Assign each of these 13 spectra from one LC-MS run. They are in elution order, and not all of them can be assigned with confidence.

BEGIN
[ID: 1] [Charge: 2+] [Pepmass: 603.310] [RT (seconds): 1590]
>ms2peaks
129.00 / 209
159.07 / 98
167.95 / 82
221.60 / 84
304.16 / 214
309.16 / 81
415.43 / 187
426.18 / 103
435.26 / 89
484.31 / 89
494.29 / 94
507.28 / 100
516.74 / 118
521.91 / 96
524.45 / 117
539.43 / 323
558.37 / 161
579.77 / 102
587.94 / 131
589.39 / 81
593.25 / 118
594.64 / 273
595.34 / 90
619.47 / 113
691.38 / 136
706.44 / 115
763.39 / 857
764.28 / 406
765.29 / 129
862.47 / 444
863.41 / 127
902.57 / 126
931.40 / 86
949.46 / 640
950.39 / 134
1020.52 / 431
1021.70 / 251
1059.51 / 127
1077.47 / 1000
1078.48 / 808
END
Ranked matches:
1) KGASVGSVSEER - 99%
Labelled peaks: 304.16 -> y2; 619.47 -> y5; 706.44 -> y6; 763.39 -> y7; 862.47 -> y8; 949.46 -> y9; 1020.52 -> y10; 1077.47 -> y11; 539.43 -> y11²⁺; 902.57 -> b10; 1059.51 -> y11-H2O; 426.18 -> b5-NH3; 594.64 -> precursor-H2O²⁺; 764.28 -> y7+i; 863.41 -> y8+i; 950.39 -> y9+i; 1021.70 -> y10+i; 1078.48 -> y11+i

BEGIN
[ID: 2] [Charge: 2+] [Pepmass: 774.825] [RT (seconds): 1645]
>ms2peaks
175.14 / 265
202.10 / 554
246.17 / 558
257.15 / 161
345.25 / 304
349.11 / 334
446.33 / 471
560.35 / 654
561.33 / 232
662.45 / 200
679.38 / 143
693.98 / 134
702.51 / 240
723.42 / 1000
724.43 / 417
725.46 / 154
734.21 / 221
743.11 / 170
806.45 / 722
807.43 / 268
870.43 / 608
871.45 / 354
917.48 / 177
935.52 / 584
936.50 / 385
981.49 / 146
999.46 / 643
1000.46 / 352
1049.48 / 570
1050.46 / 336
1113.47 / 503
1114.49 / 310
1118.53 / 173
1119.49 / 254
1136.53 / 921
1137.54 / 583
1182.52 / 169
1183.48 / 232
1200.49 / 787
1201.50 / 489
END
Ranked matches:
1) SGGM[+15.9949]SNEM[+15.9949]YNTVAR - 99%
Labelled peaks: 175.14 -> y1; 246.17 -> y2; 345.25 -> y3; 446.33 -> y4; 560.35 -> y5; 723.42 -> y6; 870.43 -> y7; 999.46 -> y8; 1113.47 -> y9; 1200.49 -> y10; 202.10 -> b3; 349.11 -> b4; 679.38 -> b7; 981.49 -> y8-H2O; 1182.52 -> y10-H2O; 1183.48 -> y10-NH3; 693.98 -> y12-H2O²⁺; 561.33 -> y5+i; 724.43 -> y6+i; 871.45 -> y7+i; 1000.46 -> y8+i; 1114.49 -> y9+i; 1201.50 -> y10+i

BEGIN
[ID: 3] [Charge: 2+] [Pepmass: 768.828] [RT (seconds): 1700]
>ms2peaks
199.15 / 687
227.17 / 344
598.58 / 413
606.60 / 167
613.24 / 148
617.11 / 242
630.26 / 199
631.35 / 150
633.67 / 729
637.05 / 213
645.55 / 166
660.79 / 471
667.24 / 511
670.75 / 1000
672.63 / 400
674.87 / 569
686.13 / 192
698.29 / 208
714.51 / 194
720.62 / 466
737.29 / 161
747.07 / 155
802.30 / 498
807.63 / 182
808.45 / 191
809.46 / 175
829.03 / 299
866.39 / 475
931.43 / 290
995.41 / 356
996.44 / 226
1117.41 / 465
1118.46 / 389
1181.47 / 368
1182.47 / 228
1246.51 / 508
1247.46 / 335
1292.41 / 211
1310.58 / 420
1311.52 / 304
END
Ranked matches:
1) LIEGEEGDEEM[+15.9949]NR - 90%
Labelled peaks: 866.39 -> y7; 995.41 -> y8; 1181.47 -> y10; 1310.58 -> y11; 227.17 -> b2; 1292.41 -> y11-H2O; 199.15 -> a2; 996.44 -> y8+i; 1182.47 -> y10+i; 1311.52 -> y11+i

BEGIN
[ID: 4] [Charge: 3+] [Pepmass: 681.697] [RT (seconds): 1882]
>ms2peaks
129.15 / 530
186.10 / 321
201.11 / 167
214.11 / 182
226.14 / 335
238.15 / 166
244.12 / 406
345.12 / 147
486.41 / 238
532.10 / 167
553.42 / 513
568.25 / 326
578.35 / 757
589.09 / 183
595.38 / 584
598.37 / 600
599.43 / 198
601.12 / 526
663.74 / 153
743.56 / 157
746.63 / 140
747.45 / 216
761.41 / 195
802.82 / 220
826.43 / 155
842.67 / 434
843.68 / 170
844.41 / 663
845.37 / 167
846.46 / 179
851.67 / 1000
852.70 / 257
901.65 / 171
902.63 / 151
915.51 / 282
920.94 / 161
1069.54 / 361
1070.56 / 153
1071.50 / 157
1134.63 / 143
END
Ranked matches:
1) NVKPLGYTTPKPSADETPK - 99%
Labelled peaks: 244.12 -> y2; 345.12 -> y3; 747.45 -> y7; 844.41 -> y8; 1069.54 -> y10; 746.63 -> y14²⁺; 802.82 -> y15²⁺; 851.67 -> y16²⁺; 568.25 -> y16³⁺; 915.51 -> y17²⁺; 214.11 -> b2; 1071.50 -> b10; 129.15 -> y1-H2O; 226.14 -> y2-H2O; 826.43 -> y8-H2O; 186.10 -> a2; 845.37 -> y8+i; 1070.56 -> y10+i

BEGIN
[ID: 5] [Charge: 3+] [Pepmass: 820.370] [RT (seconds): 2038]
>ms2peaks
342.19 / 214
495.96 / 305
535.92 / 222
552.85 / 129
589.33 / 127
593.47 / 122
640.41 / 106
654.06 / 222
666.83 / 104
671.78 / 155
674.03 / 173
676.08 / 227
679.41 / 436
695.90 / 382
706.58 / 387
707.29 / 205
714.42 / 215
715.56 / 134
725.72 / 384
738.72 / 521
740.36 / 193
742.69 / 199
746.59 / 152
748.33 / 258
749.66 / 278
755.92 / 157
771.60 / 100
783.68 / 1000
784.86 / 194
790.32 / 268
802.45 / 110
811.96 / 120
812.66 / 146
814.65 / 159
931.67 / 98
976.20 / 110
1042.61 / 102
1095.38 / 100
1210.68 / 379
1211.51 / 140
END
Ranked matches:
1) RDLDRLEGDDEDVDEVSNPDR - 60%
Labelled peaks: 535.92 -> b9²⁺; 593.47 -> b10²⁺; 706.58 -> b12-H2O²⁺; 755.92 -> b13-H2O²⁺; 1042.61 -> a9; 654.06 -> y17³⁺ or b17³⁺; 814.65 -> precursor-H2O³⁺

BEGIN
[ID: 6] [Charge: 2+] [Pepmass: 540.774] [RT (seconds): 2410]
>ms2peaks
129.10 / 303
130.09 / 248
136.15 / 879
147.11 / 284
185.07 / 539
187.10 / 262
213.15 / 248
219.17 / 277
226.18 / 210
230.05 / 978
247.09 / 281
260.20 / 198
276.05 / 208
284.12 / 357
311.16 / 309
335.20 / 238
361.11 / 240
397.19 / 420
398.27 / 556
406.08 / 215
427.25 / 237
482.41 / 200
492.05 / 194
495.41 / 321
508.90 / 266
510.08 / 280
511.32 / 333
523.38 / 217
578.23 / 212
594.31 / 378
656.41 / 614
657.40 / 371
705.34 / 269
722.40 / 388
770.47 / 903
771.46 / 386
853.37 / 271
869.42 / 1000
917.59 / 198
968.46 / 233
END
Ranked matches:
1) YM[+15.9949]NPADILK - 99%
Labelled peaks: 147.11 -> y1; 260.20 -> y2; 656.41 -> y6; 770.47 -> y7; 917.59 -> y8; 311.16 -> b2; 129.10 -> y1-H2O; 397.19 -> a3; 771.46 -> y7+i

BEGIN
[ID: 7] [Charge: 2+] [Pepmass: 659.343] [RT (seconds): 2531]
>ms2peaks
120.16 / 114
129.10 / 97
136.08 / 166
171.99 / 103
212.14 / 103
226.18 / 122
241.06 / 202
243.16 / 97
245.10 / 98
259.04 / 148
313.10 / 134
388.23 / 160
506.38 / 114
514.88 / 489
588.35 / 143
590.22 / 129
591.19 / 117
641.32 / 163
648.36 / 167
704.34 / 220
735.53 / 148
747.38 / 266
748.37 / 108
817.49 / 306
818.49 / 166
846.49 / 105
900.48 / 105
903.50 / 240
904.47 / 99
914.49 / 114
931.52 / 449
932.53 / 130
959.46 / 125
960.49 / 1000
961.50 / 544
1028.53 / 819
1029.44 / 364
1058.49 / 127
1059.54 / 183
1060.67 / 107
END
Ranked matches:
1) AAFPNLNSDAGLK - 99%
Labelled peaks: 388.23 -> y4; 590.22 -> y6; 704.34 -> y7; 817.49 -> y8; 931.52 -> y9; 1028.53 -> y10; 514.88 -> y10²⁺; 588.35 -> y11²⁺; 1058.49 -> b11; 129.10 -> y1-H2O; 243.16 -> y2-NH3; 914.49 -> y9-NH3; 120.16 -> imm F; 818.49 -> y8+i; 932.53 -> y9+i; 1029.44 -> y10+i

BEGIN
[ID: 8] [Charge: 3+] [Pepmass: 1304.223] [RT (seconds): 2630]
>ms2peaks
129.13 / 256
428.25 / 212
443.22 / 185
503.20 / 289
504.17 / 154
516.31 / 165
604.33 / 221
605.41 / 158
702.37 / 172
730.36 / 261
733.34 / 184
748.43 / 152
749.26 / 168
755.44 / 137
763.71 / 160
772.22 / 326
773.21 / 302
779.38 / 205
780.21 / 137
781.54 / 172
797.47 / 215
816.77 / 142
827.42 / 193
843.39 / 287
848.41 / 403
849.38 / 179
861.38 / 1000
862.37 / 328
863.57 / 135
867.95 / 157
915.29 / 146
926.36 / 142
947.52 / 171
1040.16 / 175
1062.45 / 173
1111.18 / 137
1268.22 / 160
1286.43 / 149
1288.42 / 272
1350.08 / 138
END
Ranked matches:
1) MPDVASM[+15.9949]IPNTDGSEAATVAQEEEDDEDVDETGVEAK - 75%
2) M[+15.9949]PDVASMIPNTDGSEAATVAQEEEDDEDVDETGVEAK - 15%
The doubt is over which residue is modified.
Labelled peaks (top candidate): 503.20 -> y5; 604.33 -> y6; 733.34 -> y7; 848.41 -> y8; 947.52 -> y9; 1062.45 -> y10; 443.22 -> b4; 748.43 -> b7; 861.38 -> b8; 781.54 -> b15²⁺; 129.13 -> y1-H2O; 428.25 -> y4-H2O; 730.36 -> b7-H2O; 843.39 -> b8-H2O; 849.38 -> y8+i; 862.37 -> b8+i

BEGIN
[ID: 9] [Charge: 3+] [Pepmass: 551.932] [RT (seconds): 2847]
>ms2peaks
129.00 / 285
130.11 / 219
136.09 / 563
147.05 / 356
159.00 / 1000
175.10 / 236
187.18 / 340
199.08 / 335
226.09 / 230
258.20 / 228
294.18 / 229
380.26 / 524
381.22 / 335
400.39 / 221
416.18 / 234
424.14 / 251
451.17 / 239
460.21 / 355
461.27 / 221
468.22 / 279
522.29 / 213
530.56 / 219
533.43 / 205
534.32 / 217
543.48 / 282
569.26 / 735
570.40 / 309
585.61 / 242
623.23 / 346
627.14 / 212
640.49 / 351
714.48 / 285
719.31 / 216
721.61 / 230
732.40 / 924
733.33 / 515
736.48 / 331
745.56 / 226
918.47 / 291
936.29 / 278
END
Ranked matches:
1) DKTDYLWYTSSFK - 99%
Labelled peaks: 147.05 -> y1; 294.18 -> y2; 381.22 -> y3; 468.22 -> y4; 569.26 -> y5; 732.40 -> y6; 918.47 -> y7; 460.21 -> b4; 623.23 -> b5; 736.48 -> b6; 543.48 -> b8²⁺; 226.09 -> b2-H2O; 719.31 -> b6-NH3; 534.32 -> b8-H2O²⁺; 745.56 -> b12-H2O²⁺; 136.09 -> imm Y; 159.00 -> imm W; 570.40 -> y5+i; 733.33 -> y6+i

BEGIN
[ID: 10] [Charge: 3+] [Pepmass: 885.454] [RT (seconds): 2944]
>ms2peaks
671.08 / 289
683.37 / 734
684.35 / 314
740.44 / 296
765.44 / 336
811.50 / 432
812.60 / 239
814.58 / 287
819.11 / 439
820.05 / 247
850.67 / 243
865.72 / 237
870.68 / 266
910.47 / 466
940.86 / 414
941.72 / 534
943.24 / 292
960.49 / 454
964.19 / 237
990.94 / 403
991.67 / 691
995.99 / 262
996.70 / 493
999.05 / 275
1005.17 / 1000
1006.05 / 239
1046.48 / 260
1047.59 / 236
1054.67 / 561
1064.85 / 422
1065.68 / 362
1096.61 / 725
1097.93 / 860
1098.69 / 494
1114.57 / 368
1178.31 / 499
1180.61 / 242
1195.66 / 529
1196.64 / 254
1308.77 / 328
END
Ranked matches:
1) EGIC[+57.0215]SVQDESAGLIVSVVKPQPGER - 99%
Labelled peaks: 683.37 -> y6; 811.50 -> y7; 910.47 -> y8; 1096.61 -> y10; 1195.66 -> y11; 1308.77 -> y12; 740.44 -> y14²⁺; 819.11 -> y16²⁺; 940.86 -> y18²⁺; 1005.17 -> y19²⁺; 1054.67 -> y20²⁺; 1097.93 -> y21²⁺; 1178.31 -> y22²⁺; 995.99 -> y19-H2O²⁺; 814.58 -> b16-H2O²⁺; 684.35 -> y6+i; 812.60 -> y7+i; 1196.64 -> y11+i

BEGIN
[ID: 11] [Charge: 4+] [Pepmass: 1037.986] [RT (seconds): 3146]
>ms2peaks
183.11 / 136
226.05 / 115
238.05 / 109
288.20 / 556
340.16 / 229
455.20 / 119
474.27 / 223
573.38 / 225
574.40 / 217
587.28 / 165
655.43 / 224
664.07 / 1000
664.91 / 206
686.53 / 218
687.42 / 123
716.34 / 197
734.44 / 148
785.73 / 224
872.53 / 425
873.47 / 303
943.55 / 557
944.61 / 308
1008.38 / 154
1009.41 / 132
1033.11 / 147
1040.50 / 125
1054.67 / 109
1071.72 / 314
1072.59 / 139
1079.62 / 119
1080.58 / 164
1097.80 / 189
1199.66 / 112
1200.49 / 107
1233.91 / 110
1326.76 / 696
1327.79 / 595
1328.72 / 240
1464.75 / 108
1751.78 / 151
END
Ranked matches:
1) AATSGQAFPQC[+57.0215]VFDHWEMMSSDPLEPGTQASVLVADIR - 90%
Labelled peaks: 288.20 -> y2; 474.27 -> y4; 573.38 -> y5; 686.53 -> y6; 872.53 -> y8; 943.55 -> y9; 1071.72 -> y10; 1326.76 -> y13; 664.07 -> y13²⁺; 587.28 -> b7; 734.44 -> b8; 1097.80 -> b19²⁺; 1054.67 -> y10-NH3; 226.05 -> b3-H2O; 716.34 -> b8-H2O; 1233.91 -> b22-H2O²⁺ or b22-NH3²⁺; 687.42 -> y6+i; 873.47 -> y8+i; 944.61 -> y9+i; 1072.59 -> y10+i; 1327.79 -> y13+i

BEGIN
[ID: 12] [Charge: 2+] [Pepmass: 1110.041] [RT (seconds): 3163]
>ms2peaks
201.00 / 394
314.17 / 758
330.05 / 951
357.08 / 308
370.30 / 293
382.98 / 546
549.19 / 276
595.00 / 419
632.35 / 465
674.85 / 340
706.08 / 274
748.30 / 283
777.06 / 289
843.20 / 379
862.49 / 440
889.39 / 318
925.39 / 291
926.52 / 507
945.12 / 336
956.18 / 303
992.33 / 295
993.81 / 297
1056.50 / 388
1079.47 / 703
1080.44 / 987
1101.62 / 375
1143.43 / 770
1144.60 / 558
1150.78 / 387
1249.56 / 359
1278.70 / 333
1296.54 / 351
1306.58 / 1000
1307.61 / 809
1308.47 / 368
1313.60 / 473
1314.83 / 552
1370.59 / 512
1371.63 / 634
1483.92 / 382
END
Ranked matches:
1) AELFTSSIGGLSMNDFIM[+15.9949]AAK - 90%
Labelled peaks: 549.19 -> y5; 925.39 -> y8; 1056.50 -> y9; 1143.43 -> y10; 1313.60 -> y12; 1370.59 -> y13; 201.00 -> b2; 314.17 -> b3; 777.06 -> y15-H2O²⁺; 1144.60 -> y10+i

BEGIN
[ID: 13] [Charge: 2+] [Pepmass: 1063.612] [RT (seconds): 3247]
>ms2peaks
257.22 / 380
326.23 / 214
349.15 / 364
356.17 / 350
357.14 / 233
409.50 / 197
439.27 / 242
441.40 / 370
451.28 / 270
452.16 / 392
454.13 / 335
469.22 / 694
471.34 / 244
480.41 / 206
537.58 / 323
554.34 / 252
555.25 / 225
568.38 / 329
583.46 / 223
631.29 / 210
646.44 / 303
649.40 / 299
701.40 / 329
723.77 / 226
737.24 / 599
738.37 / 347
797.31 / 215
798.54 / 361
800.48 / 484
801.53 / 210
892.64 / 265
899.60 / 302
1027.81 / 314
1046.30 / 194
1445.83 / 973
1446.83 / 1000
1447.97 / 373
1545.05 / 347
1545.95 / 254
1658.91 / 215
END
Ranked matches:
1) GAQVLIVPELVDFVVTALDK - 90%
Labelled peaks: 646.44 -> y6; 892.64 -> y8; 1445.83 -> y13; 723.77 -> y13²⁺; 1545.05 -> y14; 257.22 -> b3; 356.17 -> b4; 469.22 -> b5; 451.28 -> b5-H2O; 441.40 -> a5; 1446.83 -> y13+i; 1545.95 -> y14+i

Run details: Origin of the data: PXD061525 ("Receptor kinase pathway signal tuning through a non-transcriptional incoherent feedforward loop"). Organism: Arabidopsis thaliana. Digestion protease: trypsin. Instrument for these spectra: Orbitrap Fusion. Fragment tolerance: 0.5 m/z.